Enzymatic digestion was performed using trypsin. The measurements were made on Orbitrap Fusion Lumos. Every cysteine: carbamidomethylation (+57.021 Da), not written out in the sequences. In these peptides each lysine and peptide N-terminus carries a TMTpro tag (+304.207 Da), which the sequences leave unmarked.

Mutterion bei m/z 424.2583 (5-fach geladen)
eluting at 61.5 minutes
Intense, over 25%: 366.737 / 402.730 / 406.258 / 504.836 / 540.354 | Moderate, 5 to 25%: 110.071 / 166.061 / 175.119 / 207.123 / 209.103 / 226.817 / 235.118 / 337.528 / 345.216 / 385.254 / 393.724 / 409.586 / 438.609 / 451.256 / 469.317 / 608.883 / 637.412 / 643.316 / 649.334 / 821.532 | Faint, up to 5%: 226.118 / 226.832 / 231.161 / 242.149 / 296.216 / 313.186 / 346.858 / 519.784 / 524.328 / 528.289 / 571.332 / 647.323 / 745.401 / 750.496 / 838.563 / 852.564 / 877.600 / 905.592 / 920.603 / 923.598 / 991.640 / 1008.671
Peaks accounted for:
ion	m/z
y1 +R	175.119
y3 +PL	385.254
y7	838.563
y8^2 +V	469.317
y9 +A	1008.671
y9^2	504.836
y10^2 +A	540.354
y11^2 +H	608.883
y11^3	406.258
y12^3 +P	438.609
b1^2 +R	231.161
b3^2 +ID	345.216
b4^2 +D	402.730
b5^2 +P	451.256
b6^2 +H	519.784
b6^3	346.858
y4-NH3	524.328
y5-NH3	637.412
y6-NH3	750.496
y7-NH3	821.532
y8-NH3	920.603
y9-NH3	991.640
b4-H2O^2	393.724
int. PH-CO	207.123
int. HA	209.103
int. PH	235.118
int. AAV	242.149
int. AAVA	313.186
immonium H	110.071
Proposed peptide: RIDDPHAAVAILRPLR
Match confidence: confident, 99%
Lower-ranked matches: -
Mods: only the fixed ones | Formula: C88[13C]7H162N28[15N]2O24 | Error: -0.1 ppm | Share of listed intensity explained: 82% | Bonds covered: 10 of 15 | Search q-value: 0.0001 | Order not fixed by the main ion series: I2-D3, A10-R13, P14-L15